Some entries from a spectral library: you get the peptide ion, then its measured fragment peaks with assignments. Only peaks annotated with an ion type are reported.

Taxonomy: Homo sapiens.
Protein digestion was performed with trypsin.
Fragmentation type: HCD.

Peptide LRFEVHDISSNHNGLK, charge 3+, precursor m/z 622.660
110.072 ... 251 H immonium
129.103 ... 119 y(1)-H2O
130.087 ... 71 y(1)-NH3
147.113 ... 131 y(1)
201.124 ... 55 IS internal
237.135 ... 45 VH internal
253.093 ... 101 HD internal
253.165 ... 79 b(2)-NH3
260.197 ... 37 y(2)
270.193 ... 48 b(2)
317.219 ... 87 y(3)
352.160 ... 56 VHD internal
391.719 ... 167 b(6) 2+
428.717 ... 35 y(8) 2+
431.264 ... 106 y(4)
449.233 ... 999 b(7) 2+
485.259 ... 118 y(9) 2+
505.775 ... 186 b(8) 2+
518.308 ... 61 a(4)
540.286 ... 73 b(9)-H2O 2+
542.774 ... 49 y(10) 2+
546.304 ... 466 b(4)
549.294 ... 81 b(9) 2+
568.323 ... 92 y(5)
616.656 ... 105 precursor-H2O 3+
616.987 ... 236 precursor-NH3 3+
645.372 ... 459 b(5)
660.836 ... 77 y(12) 2+
682.363 ... 94 y(6)
718.359 ... 39 b(12) 2+
752.368 ... 41 y(7)-NH3
754.442 ... 18 a(6)
769.398 ... 218 y(7)
775.382 ... 41 b(13) 2+
782.431 ... 142 b(6)
803.898 ... 38 b(14) 2+
838.426 ... 66 y(8)-H2O
839.407 ... 152 y(8)-NH3
856.428 ... 746 y(8)
860.430 ... 83 b(15) 2+
897.460 ... 221 b(7)
952.484 ... 54 y(9)-NH3
969.512 ... 248 y(9)
1010.544 ... 45 b(8)
1067.521 ... 41 y(10)-NH3
1084.541 ... 217 y(10)
Confidence: confident